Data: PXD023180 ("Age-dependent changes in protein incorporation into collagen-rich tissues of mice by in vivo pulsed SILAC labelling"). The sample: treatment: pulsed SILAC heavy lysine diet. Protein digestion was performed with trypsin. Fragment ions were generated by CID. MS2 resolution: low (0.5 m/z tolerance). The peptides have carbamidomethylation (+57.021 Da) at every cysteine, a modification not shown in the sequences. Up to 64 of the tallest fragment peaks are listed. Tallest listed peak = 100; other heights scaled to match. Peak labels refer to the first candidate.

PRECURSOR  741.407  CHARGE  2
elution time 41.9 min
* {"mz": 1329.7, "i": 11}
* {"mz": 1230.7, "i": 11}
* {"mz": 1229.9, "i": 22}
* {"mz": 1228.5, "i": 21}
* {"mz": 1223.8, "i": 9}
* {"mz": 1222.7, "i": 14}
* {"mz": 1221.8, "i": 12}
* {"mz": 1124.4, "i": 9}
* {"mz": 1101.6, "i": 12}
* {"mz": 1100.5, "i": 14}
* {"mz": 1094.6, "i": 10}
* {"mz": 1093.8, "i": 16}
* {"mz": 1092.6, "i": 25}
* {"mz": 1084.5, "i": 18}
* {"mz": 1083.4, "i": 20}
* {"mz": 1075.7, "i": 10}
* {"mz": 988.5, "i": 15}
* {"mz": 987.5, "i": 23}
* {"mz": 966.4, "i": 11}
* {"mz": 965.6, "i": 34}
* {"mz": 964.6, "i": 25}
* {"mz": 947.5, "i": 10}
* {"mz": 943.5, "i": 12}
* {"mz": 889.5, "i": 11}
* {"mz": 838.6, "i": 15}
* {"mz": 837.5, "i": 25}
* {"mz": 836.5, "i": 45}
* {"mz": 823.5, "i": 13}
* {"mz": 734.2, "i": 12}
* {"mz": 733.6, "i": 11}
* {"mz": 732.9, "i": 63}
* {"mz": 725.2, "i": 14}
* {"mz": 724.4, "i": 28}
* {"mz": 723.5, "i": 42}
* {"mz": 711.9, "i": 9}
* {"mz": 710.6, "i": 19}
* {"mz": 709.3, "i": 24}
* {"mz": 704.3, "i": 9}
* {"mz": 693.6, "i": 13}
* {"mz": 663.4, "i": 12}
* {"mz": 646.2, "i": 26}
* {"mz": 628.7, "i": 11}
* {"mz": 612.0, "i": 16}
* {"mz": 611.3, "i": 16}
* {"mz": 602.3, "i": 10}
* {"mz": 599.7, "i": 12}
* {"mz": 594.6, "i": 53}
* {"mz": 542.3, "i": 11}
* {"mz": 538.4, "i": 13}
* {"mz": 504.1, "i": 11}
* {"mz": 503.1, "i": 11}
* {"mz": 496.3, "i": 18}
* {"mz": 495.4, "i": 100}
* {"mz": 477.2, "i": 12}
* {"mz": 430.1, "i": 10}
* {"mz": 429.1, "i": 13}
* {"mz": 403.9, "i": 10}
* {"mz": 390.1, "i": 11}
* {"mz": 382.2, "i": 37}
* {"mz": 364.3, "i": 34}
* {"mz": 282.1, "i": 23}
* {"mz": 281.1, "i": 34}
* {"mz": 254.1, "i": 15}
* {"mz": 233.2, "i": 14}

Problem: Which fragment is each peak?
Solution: 254.1 -> y2 +TK[Label:13C(6)]; 382.2 -> y3 +Q; 495.4 -> y4 +L; 594.6 -> y5 +V; 836.5 -> y7 +NQ; 964.6 -> y8 +Q; 1092.6 -> y9 +Q; 1221.8 -> y10 +E; 390.1 -> b3 +FLE; 646.2 -> b5 +QQ; 987.5 -> b8 +NQV; 1100.5 -> b9 +L; 1228.5 -> b10 +Q; 1329.7 -> b11 +T; 364.3 -> y3-H2O; 477.2 -> y4-H2O; 1075.7 -> y9-NH3; 233.2 -> a2; 496.3 -> y4 13C; 837.5 -> y7 13C; 988.5 -> b8 13C; 1093.8 -> y9 13C; 1101.6 -> b9 13C

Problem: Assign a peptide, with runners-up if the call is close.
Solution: FLEQQNQVLQTK[Label:13C(6)]
Est. probability: 0.99

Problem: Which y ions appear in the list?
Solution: y2, y3, y4, y5, y7, y8, y9 and y10.

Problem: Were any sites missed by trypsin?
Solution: There are none.